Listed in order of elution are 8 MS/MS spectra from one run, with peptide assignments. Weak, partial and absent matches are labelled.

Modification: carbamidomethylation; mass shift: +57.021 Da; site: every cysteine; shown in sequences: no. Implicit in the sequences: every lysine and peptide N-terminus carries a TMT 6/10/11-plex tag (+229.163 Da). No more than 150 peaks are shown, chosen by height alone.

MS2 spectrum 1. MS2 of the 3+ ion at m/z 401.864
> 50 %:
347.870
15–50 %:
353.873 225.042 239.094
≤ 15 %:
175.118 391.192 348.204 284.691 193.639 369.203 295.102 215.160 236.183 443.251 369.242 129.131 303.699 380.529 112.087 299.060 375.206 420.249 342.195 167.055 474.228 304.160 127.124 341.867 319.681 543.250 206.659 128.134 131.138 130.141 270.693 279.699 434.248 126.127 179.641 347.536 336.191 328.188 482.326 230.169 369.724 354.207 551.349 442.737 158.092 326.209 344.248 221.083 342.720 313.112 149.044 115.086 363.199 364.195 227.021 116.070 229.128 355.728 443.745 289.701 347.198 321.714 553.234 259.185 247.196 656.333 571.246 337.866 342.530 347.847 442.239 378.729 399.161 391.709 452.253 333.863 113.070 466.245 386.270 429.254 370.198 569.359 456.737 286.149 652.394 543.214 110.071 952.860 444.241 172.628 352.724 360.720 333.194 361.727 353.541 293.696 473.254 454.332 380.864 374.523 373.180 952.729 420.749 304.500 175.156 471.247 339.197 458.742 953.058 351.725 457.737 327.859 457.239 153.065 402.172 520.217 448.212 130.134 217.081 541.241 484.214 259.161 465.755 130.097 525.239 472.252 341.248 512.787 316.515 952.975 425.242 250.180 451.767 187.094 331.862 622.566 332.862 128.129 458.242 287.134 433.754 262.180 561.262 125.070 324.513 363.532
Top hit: RLS(+79.97)M(+15.99)SER 90%
Annotated peaks: 112.087 -> immonium R-17 | 126.127 -> reporter ion | 127.124 -> reporter ion | 128.129 -> reporter ion | 128.134 -> reporter ion | 129.131 -> reporter ion | 130.134 -> reporter ion | 130.141 -> reporter ion | 131.138 -> reporter ion | 158.092 -> y1-17 | 175.118 -> y1 | 187.094 -> y3-18(2+) | 193.639 -> b1(2+) | 230.169 -> cleaved tag | 250.180 -> b2(2+) | 284.691 -> b3-98(2+) | 286.149 -> y2-18 | 287.134 -> y2-17 | 304.160 -> y2 | 369.203 -> prec-98(3+) | 373.180 -> y3-18 | 380.529 -> prec-64(3+) | 380.864 -> prec-64(3+)+i | 386.270 -> b1 | 391.192 -> y3 | 466.245 -> b6-98(2+) | 474.228 -> y4-64 | 482.326 -> b2-17 | 520.217 -> y4-18

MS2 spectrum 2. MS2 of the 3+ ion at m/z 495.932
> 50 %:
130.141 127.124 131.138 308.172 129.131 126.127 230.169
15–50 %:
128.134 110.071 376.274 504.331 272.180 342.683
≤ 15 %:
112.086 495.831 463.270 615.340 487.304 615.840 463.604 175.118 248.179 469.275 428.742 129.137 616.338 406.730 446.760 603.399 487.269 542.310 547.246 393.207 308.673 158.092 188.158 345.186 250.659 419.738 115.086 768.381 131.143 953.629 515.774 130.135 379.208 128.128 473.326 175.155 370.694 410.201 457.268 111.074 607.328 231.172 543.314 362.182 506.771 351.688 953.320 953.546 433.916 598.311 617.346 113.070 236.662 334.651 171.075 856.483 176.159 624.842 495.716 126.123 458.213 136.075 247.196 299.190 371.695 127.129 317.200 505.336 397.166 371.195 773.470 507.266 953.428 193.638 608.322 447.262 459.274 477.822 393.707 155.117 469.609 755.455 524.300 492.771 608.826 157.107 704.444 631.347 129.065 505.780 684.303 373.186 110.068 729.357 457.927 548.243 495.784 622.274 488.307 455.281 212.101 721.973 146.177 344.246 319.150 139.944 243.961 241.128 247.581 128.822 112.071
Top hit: RNDS(+79.97)TVQK 95%
Annotated peaks: 112.086 -> immonium R-17 | 126.123 -> reporter ion | 126.127 -> reporter ion | 127.124 -> reporter ion | 127.129 -> reporter ion | 128.128 -> reporter ion | 128.134 -> reporter ion | 129.131 -> reporter ion | 129.137 -> reporter ion | 130.135 -> reporter ion | 130.141 -> reporter ion | 131.138 -> reporter ion | 131.143 -> reporter ion | 193.638 -> b1(2+) | 230.169 -> cleaved tag | 231.172 -> cleaved tag+i | 250.659 -> b2(2+) | 308.172 -> b3(2+) | 308.673 -> b3(2+)+i | 342.683 -> b4-98(2+) | 376.274 -> y1 | 393.207 -> b5-98(2+) | 393.707 -> b5-98(2+)+i | 463.270 -> prec-98(3+) | 463.604 -> prec-98(3+)+i | 487.304 -> y2-17 | 488.307 -> y2-17+i | 504.331 -> y2 | 505.336 -> y2+i | 506.771 -> b7-98(2+) | 547.246 -> b7-17(2+) | 598.311 -> b3-17 | 603.399 -> y3 | 615.340 -> b3 | 616.338 -> b3+i | 617.346 -> b3+2i | 704.444 -> y4 | 773.470 -> y5-98

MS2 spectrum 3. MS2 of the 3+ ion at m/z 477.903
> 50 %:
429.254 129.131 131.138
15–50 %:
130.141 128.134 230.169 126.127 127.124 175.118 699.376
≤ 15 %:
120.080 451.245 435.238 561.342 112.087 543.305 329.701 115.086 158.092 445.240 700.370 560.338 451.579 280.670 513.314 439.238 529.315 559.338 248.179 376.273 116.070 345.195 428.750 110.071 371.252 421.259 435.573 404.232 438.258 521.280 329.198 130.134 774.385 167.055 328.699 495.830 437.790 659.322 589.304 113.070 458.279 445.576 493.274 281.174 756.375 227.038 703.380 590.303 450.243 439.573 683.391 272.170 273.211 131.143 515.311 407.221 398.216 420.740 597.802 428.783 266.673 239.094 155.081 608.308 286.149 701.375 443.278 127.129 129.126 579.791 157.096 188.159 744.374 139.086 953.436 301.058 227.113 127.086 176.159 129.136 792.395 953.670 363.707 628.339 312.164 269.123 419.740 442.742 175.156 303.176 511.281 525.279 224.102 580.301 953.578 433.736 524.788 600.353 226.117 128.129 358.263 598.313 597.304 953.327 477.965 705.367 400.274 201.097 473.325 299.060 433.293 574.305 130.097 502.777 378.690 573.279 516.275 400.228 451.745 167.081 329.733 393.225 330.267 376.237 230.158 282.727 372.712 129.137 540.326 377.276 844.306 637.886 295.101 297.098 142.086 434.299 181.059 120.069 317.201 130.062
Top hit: SSRPS(+79.97)SAFQR 95%
Annotated peaks: 112.087 -> immonium R-17 | 120.080 -> immonium F | 126.127 -> reporter ion | 127.124 -> reporter ion | 127.129 -> reporter ion | 128.129 -> reporter ion | 128.134 -> reporter ion | 129.126 -> reporter ion | 129.131 -> reporter ion | 129.136 -> reporter ion | 129.137 -> reporter ion | 130.134 -> reporter ion | 130.141 -> reporter ion | 131.138 -> reporter ion | 131.143 -> reporter ion | 158.092 -> y1-17 | 175.118 -> y1 | 230.169 -> cleaved tag | 280.670 -> b3(2+) | 281.174 -> b3(2+)+i | 286.149 -> y2-17 | 303.176 -> y2 | 317.201 -> b1 | 329.198 -> b4(2+) | 363.707 -> b5-98(2+) | 376.237 -> a2 | 404.232 -> b2 | 407.221 -> b6-98(2+) | 442.742 -> b7-98(2+) | 445.240 -> prec-98(3+) | 445.576 -> prec-98(3+)+i | 450.243 -> y3 | 516.275 -> b8-98(2+) | 521.280 -> y4 | 543.305 -> b3-17 | 560.338 -> b3 | 580.301 -> b9-98(2+) | 608.308 -> y5 | 774.385 -> y7-98

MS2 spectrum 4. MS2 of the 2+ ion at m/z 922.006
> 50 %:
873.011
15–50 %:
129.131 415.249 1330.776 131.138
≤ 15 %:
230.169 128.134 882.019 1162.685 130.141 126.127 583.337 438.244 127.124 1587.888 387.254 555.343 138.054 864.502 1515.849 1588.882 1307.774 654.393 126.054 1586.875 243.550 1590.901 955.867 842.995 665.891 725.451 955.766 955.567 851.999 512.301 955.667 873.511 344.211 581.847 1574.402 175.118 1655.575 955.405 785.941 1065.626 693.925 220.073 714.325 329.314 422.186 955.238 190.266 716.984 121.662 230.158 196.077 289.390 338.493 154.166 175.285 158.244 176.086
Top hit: GGAPAPGAAAKPPS(+79.97)R 99%
Annotated peaks: 126.127 -> reporter ion | 127.124 -> reporter ion | 128.134 -> reporter ion | 129.131 -> reporter ion | 130.141 -> reporter ion | 131.138 -> reporter ion | 175.118 -> y1 | 230.169 -> cleaved tag | 344.211 -> b2 | 387.254 -> a3 | 415.249 -> b3 | 438.244 -> y4-98 | 512.301 -> b4 | 555.343 -> a5 | 581.847 -> y10-98(2+) | 583.337 -> b5 | 654.393 -> b11(2+) | 665.891 -> y12-98(2+) | 725.451 -> int PGAAAK | 873.011 -> prec-98(2+) | 873.511 -> prec-98(2+)+i | 1065.626 -> y9-98 | 1162.685 -> y10-98 | 1307.774 -> b11 | 1330.776 -> y12-98

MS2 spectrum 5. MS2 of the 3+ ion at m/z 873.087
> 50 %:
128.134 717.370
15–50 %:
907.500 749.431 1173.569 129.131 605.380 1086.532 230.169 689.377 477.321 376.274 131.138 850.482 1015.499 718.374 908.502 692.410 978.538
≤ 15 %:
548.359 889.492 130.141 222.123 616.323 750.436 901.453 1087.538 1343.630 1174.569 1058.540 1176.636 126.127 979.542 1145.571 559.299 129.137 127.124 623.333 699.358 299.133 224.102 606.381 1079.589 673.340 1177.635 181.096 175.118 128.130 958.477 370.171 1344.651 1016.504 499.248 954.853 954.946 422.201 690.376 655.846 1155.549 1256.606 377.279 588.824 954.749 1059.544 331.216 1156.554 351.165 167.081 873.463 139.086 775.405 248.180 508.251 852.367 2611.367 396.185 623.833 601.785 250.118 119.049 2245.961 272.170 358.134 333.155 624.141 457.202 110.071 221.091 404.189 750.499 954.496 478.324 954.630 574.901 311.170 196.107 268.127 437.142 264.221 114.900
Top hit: TGGGGGTPSGGASTS(+79.97)PTAGTGSGATK 65%; TGGGGGTPSGGAS(+79.97)TSPTAGTGSGATK 25%; TGGGGGTPSGGAST(+79.97)SPTAGTGSGATK 10%
Annotated peaks, taking the likeliest candidate: 126.127 -> reporter ion | 127.124 -> reporter ion | 128.130 -> reporter ion | 128.134 -> reporter ion | 129.131 -> reporter ion | 129.137 -> reporter ion | 130.141 -> reporter ion | 131.138 -> reporter ion | 230.169 -> cleaved tag | 299.133 -> int PSGG | 331.216 -> b1 | 370.171 -> int PSGGA | 376.274 -> y1 | 377.279 -> y1+i | 437.142 -> int S(+79.97)PTA | 457.202 -> int PSGGAS | 477.321 -> y2 | 478.324 -> y2+i | 548.359 -> y3 | 559.299 -> b5 | 588.824 -> y11(2+) | 605.380 -> y4 | 606.381 -> y4+i | 616.323 -> b6 | 623.333 -> y12-98(2+) | 623.833 -> y12-98(2+)+i | 689.377 -> a7 | 690.376 -> a7+i | 692.410 -> y5 | 699.358 -> b7-18 | 717.370 -> b7 | 718.374 -> b7+i | 749.431 -> y6 | 750.436 -> y6+i | 850.482 -> y7 | 873.463 -> a9 | 889.492 -> y8-18 | 901.453 -> b9 | 907.500 -> y8 | 908.502 -> y8+i | 958.477 -> b10 | 978.538 -> y9 | 979.542 -> y9+i | 1015.499 -> b11 | 1016.504 -> b11+i | 1058.540 -> a12 | 1059.544 -> a12+i | 1079.589 -> y10 | 1086.532 -> b12 | 1087.538 -> b12+i | 1145.571 -> a13 | 1155.549 -> b13-18 | 1156.554 -> b13-18+i | 1173.569 -> b13 | 1174.569 -> b13+i | 1176.636 -> y11 | 1177.635 -> y11+i | 1256.606 -> b14-18 | 1343.630 -> y12

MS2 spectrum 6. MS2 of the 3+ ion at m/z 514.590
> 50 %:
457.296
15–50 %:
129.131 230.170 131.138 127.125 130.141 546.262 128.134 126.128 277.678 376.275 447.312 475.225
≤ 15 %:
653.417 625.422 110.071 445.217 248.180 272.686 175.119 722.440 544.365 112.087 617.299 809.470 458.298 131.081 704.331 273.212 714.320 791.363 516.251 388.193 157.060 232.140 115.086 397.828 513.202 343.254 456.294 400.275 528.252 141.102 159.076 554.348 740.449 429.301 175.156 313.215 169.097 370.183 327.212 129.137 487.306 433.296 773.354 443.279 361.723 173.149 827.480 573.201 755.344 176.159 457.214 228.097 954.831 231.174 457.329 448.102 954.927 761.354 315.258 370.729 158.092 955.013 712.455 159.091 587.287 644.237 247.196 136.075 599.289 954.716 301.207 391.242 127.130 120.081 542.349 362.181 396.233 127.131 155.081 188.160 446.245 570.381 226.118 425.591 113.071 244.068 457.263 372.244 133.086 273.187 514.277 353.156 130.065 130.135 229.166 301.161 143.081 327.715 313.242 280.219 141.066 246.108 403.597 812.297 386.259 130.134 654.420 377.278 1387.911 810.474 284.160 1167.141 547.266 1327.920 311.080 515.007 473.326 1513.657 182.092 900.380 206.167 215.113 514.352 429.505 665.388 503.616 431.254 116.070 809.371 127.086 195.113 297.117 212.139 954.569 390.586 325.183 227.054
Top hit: LGGPVSSAASSS(+79.97)GR 80%; LGGPVSSAASS(+79.97)SGR 20%
Annotated peaks, taking the likeliest candidate: 112.087 -> immonium R-17 | 115.086 -> int AA-28 | 126.128 -> reporter ion | 127.086 -> int GP-28 | 127.125 -> reporter ion | 127.130 -> reporter ion | 127.131 -> reporter ion | 128.134 -> reporter ion | 129.131 -> reporter ion | 129.137 -> reporter ion | 130.134 -> reporter ion | 130.135 -> reporter ion | 130.141 -> reporter ion | 131.081 -> int SA-28 | 131.138 -> reporter ion | 141.066 -> int SA-18 | 143.081 -> int AA | 155.081 -> int GP | 158.092 -> y1-17 | 159.076 -> int SA | 175.119 -> y1 | 215.113 -> y2-17 | 228.097 -> int SSA-18 | 230.170 -> cleaved tag | 231.174 -> cleaved tag+i | 232.140 -> y2 | 246.108 -> int SSA | 284.160 -> int PVS | 301.161 -> y3-98 | 315.258 -> a1 | 343.254 -> b1 | 388.193 -> y4-98 | 400.275 -> b2 | 429.301 -> a3 | 457.296 -> b3 | 458.298 -> b3+i | 475.225 -> y5-98 | 546.262 -> y6-98 | 547.266 -> y6-98+i | 554.348 -> b4 | 573.201 -> y5 | 617.299 -> y7-98 | 625.422 -> a5 | 644.237 -> y6 | 653.417 -> b5 | 654.420 -> b5+i | 704.331 -> y8-98 | 712.455 -> a6 | 722.440 -> b6-18 | 740.449 -> b6 | 791.363 -> y9-98 | 809.470 -> b7-18 | 810.474 -> b7-18+i | 827.480 -> b7

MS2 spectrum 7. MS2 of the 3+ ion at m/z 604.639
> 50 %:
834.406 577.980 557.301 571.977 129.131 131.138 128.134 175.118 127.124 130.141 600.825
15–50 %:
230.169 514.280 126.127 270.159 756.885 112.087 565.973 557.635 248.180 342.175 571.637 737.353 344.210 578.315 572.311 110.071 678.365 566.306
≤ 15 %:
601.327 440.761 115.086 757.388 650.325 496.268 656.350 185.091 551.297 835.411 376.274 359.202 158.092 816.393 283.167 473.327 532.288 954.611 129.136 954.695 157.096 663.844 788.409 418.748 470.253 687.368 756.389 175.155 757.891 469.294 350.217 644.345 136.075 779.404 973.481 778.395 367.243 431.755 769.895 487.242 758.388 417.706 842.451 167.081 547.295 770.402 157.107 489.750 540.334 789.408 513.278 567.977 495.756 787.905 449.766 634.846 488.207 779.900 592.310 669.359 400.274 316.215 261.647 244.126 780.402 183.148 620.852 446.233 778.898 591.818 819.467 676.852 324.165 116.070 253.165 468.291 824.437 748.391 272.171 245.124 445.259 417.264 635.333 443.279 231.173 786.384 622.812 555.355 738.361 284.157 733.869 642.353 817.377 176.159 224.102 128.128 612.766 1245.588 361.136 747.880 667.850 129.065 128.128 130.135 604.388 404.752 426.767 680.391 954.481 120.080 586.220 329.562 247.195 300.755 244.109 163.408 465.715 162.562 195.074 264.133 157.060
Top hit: NTS(+79.97)PLRPSGFSPSR 99%
Annotated peaks: 112.087 -> immonium R-17 | 120.080 -> immonium F | 126.127 -> reporter ion | 127.124 -> reporter ion | 128.128 -> reporter ion | 128.128 -> reporter ion | 128.134 -> reporter ion | 129.131 -> reporter ion | 129.136 -> reporter ion | 130.135 -> reporter ion | 130.141 -> reporter ion | 131.138 -> reporter ion | 157.096 -> int PS-28 | 157.107 -> y1-18 | 158.092 -> y1-17 | 167.081 -> int PS-18 | 175.118 -> y1 | 185.091 -> int PS | 230.169 -> cleaved tag | 231.173 -> cleaved tag+i | 245.124 -> y2-17 | 316.215 -> a1 | 342.175 -> y3-17 | 344.210 -> b1 | 359.202 -> y3 | 367.243 -> int PLR | 417.264 -> a2 | 417.706 -> y8(2+) | 440.761 -> b6-98(2+) | 445.259 -> b2 | 446.233 -> y4 | 487.242 -> y9-17(2+) | 489.750 -> b6(2+) | 495.756 -> y9(2+) | 514.280 -> b3-98 | 571.977 -> prec-98(3+) | 572.311 -> prec-98(3+)+i | 591.818 -> y11-18(2+) | 592.310 -> y11-17(2+) | 600.825 -> y11(2+) | 601.327 -> y11(2+)+i | 634.846 -> b10-98(2+) | 635.333 -> y12-98(2+) | 650.325 -> y6 | 678.365 -> b11-98(2+) | 737.353 -> y7 | 738.361 -> y7+i | 816.393 -> y8-18 | 817.377 -> y8-17 | 834.406 -> y8 | 835.411 -> y8+i | 973.481 -> y9-17

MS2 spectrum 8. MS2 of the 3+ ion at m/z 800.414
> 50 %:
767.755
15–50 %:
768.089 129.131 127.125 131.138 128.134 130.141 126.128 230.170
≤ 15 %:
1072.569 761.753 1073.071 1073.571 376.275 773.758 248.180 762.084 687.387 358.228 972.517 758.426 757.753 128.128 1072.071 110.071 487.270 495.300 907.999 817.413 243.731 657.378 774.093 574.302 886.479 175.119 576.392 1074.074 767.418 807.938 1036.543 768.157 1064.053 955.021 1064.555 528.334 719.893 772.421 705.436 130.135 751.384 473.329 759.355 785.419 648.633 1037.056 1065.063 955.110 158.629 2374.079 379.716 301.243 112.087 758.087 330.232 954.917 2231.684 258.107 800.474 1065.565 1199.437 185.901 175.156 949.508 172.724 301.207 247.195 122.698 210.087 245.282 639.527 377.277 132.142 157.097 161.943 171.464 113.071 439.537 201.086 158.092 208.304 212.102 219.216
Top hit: QESLAQAS(+79.97)GAASRQESLK 50%; QESLAQASGAAS(+79.97)RQESLK 50%
Annotated peaks, taking the likeliest candidate: 112.087 -> immonium R-17 | 126.128 -> reporter ion | 127.125 -> reporter ion | 128.128 -> reporter ion | 128.134 -> reporter ion | 129.131 -> reporter ion | 130.135 -> reporter ion | 130.141 -> reporter ion | 131.138 -> reporter ion | 132.142 -> reporter ion+i | 230.170 -> cleaved tag | 258.107 -> int QE | 330.232 -> a1 | 358.228 -> b1 | 376.275 -> y1 | 377.277 -> y1+i | 487.270 -> b2 | 495.300 -> y6(2+) | 574.302 -> b3 | 576.392 -> y3 | 687.387 -> b4 | 705.436 -> y4 | 758.426 -> b5 | 767.755 -> prec-98(3+) | 768.089 -> prec-98(3+)+i | 772.421 -> y13-98(2+) | 807.938 -> y14-98(2+) | 886.479 -> b6 | 907.999 -> y16-98(2+) | 972.517 -> y17-98(2+)

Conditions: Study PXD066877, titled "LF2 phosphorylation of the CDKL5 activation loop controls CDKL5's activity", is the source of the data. The analysed material came from Chlamydomonas reinhardtii. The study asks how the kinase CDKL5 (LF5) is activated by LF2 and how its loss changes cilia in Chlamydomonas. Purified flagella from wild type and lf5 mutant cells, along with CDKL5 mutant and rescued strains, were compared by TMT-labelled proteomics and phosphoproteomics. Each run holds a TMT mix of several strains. Experimental condition: method: TMT 6-plex, Q Exactive Plus. enzyme=trypsin. Spectra were acquired by HCD fragmentation.